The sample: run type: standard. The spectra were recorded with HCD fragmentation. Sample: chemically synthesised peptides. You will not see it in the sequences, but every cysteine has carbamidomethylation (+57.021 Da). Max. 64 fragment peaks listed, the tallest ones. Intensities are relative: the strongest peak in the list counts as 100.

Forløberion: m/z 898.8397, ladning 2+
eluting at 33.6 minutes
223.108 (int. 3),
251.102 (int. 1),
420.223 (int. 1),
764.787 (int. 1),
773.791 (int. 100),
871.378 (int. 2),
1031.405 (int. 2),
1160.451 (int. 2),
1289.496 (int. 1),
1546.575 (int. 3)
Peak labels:
420.223 y3 +SWK
871.378 y7
1031.405 y8 +C
1160.451 y9 +E
1289.496 y10 +E
1546.575 y12 +PC
773.791 y12++
251.102 b2 +SY
764.787 y12-H2O++
223.108 a2
Call: SYPCEECGCSFSWK
Confidence: very likely, 90%
PTMs: only the fixed ones | Chemical formula: C76H105N19O26S3 | Monoisotopic mass: 1795.6640 Da | Precursor mass error: +0.5 ppm | Cleavages seen: 6 of 13 | Order not fixed by the main ion series: S1-Y2, P3-C4, G8-F11, S12-K14